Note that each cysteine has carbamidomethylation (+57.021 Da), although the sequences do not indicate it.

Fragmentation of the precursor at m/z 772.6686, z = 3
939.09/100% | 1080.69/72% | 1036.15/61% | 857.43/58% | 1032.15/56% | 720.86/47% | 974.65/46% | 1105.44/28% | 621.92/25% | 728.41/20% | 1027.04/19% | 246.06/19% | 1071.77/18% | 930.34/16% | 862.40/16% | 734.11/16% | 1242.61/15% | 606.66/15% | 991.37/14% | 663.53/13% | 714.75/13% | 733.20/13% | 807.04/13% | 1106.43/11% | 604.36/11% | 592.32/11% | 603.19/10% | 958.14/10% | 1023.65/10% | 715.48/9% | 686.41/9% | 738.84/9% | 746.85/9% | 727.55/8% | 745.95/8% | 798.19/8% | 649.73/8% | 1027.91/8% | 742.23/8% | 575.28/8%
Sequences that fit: {"(fo)-KPDAYTEQLHNEEENEDAR": "85%", "K(fo)PDAYTEQLHNEEENEDAR": "5%"}
Too few site-determining ions to place the modification firmly.
Modifications: formylation on the N-terminus | Calculated mass: 2314.9938 Da | Mass error: -4.2 ppm | Explained intensity: 83% | Bonds covered: 14 of 18 | Protein: Proton-transporting V-type ATPase complex assembly regulator TMEM9 (Tmem9, Q9CR23) | Observed mass: 2314.984 Da | Stretches of unproven order: Q8-L9, N15-D17, A18-R19
Identified fragments, taking the likeliest candidate:
y2 246.06
a5 575.28
b5 603.19
y5 604.36
b10 2+ 606.66
y10 2+ 621.92
b11 2+ 663.53
b6-H2O 686.41
b18 3+ or y18-H2O 3+ 714.75
y18 3+ 720.86
y6 733.20
y12 2+ 742.23
y13 2+ 807.04
y14 2+ 857.43
y7 862.40
y15 2+ 939.09
y16 2+ 974.65
y8 991.37
b17-H2O 2+ 1027.04
y17 2+ 1032.15
b17 2+ 1036.15
b18 2+ or y18-H2O 2+ 1071.77
y18 2+ 1080.69
y9 1105.44
y9 isotope 1106.43
y10 1242.61

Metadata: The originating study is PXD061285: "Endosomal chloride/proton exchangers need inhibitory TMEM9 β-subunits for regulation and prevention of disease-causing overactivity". Origin (species): Mus musculus. The peptides come from proteins digested with trypsin. MS/MS on LTQ Orbitrap Elite, fragmentation by CID. Expect fragment mass errors of up to 0.5 m/z.